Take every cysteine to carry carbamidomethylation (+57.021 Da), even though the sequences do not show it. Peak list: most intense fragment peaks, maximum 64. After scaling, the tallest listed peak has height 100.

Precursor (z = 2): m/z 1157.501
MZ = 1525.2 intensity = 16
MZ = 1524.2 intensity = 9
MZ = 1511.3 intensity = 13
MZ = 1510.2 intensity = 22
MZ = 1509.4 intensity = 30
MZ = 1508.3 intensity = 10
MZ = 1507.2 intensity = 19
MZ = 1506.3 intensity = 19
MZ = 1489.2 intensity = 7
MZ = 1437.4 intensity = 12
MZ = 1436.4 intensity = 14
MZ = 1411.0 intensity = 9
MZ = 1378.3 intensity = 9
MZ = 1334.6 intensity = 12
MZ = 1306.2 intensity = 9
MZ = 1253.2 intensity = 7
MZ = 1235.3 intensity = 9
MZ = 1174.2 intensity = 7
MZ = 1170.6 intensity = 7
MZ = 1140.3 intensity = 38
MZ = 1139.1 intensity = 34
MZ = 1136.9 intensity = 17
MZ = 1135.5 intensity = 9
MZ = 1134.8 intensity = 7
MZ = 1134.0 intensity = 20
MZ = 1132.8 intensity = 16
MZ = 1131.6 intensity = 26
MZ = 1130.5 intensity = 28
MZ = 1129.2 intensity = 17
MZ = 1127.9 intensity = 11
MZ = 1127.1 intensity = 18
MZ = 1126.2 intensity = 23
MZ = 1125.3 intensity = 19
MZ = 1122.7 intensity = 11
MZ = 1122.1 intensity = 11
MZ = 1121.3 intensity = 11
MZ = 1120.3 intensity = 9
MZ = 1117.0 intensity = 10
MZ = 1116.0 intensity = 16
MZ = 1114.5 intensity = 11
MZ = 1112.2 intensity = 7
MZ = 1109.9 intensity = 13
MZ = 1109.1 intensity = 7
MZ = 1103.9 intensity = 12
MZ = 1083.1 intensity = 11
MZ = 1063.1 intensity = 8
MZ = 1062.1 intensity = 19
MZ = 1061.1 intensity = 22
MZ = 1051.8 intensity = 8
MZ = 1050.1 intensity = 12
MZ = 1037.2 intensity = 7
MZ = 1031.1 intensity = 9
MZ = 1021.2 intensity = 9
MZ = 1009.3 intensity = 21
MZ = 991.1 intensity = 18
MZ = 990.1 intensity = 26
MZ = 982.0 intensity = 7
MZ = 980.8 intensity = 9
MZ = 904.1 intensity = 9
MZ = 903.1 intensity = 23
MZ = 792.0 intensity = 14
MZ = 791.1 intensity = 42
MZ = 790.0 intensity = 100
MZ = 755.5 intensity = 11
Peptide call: TGGPAESYDDFLASLPENDCR
ID confidence: highly likely
Close rivals: none close
Modified residues: only the fixed ones | Calculated monoisotopic mass: 2312.9856 Da | Intensity explained: 33% | Bond coverage: 6 of 20
Ions assigned:
790.0 y6
903.1 y7
990.1 y8
1061.1 y9
1174.2 y10
1436.4 y12
1140.3 b11
1253.2 b12
1235.3 b12-H2O
1112.2 a11
791.1 y6 isotope
904.1 y7 isotope
991.1 y8 isotope
1437.4 y12 isotope

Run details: Peptides were produced with trypsin as the protease. Ion dissociation was performed by CID. Fragment masses are of low resolution, good to about 0.5 m/z.